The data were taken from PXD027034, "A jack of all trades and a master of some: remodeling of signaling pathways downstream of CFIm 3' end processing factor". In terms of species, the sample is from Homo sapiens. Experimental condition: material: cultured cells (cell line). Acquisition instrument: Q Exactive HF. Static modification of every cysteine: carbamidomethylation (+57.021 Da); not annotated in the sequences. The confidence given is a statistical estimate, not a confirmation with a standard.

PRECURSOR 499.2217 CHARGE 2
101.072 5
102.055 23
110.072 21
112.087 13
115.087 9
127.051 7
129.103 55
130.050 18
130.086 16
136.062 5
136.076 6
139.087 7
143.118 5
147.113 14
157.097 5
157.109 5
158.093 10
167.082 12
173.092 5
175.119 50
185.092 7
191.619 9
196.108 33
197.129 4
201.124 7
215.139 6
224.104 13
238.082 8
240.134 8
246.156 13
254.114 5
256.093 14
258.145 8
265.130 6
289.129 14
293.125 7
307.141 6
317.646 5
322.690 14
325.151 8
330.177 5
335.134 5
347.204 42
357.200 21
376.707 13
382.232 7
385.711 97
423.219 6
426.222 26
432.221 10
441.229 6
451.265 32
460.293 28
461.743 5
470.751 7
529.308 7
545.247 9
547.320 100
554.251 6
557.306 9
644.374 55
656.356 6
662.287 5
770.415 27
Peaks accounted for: no assignments
Top hit: none found
Measured neutral mass: 996.429 Da